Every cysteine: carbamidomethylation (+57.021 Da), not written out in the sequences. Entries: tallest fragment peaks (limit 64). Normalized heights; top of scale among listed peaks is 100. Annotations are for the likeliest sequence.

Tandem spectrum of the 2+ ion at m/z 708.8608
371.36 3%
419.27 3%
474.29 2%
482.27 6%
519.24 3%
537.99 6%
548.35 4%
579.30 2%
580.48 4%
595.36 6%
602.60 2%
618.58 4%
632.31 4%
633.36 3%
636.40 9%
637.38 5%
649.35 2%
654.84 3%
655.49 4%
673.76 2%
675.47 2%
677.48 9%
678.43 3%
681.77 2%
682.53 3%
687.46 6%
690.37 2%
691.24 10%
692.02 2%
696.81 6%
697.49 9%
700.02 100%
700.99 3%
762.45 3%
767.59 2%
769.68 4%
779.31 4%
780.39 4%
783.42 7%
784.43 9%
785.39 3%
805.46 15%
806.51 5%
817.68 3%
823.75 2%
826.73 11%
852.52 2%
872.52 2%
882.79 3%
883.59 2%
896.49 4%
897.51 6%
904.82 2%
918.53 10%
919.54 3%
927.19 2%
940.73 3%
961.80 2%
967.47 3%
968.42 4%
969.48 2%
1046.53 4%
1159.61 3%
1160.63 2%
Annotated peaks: y3 (419.27); y4 (548.35); y5 (677.48); y6 (805.46); y7 (918.53); y8 (1046.53); y9 (1159.61); b3 (371.36); b4-NH3 (482.27); b5-NH3 (595.36); b7-NH3 (852.52); p-H2O++ (700.02); y5 iso1 (678.43); y6 iso1 (806.51); y7 iso1 (919.54); y9 iso1 (1160.63)
Peptide matches:
1. QELQIQEEMLR (firm, 99%)
Modifications: none
Monoisotopic mass: 1415.7079 Da
Mass error: -0.6 ppm
Explained intensity: 49%
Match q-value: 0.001

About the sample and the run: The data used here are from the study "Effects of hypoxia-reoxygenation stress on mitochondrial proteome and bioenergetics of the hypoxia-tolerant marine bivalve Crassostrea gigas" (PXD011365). Species: Magallana gigas. The sample: material: gill mitochondria; extract: phosphoprotein-enriched mitochondrial proteins. The sample was digested using trypsin. Fragment tolerance: 0.5 m/z.